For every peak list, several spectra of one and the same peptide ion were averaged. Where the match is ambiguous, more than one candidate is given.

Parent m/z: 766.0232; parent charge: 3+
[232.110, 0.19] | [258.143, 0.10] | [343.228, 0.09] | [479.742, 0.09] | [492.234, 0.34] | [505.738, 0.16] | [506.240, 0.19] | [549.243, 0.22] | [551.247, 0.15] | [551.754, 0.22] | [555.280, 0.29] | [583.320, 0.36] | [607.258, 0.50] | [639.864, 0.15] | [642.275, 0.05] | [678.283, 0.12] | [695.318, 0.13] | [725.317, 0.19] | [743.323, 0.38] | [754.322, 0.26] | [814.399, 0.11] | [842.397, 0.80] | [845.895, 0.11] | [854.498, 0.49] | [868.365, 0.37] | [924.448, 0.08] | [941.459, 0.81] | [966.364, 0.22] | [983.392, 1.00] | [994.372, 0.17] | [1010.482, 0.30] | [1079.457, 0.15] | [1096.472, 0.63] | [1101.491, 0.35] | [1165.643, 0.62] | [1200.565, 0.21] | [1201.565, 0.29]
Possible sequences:
1. FPDPANTVVC(cam)VLDNFDGNSSK [almost certain, 99%]
Chemical formula: C99H150N26O35S
Share of listed intensity explained: 62%
Stretches of unproven order: F1-N6, G17-K21
Marked peaks: 983.392 is y9 | 941.459 is b9 | 842.397 is b8 | 1096.472 is y10 | 607.258 is y6 | 743.323 is b7 | 868.365 is y8 | 1101.491 is b10 | 492.234 is y5 | 1201.565 is b11 M+1 | 754.322 is y7 | 966.364 is y9-17 | 1200.565 is b11 | 725.317 is b7-18 | 1079.457 is y10-17 | 678.283 is y12^2+ | 814.399 is a8 | 642.275 is b6

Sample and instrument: Taxonomy: Zea mays. Precursor fragmentation: CID.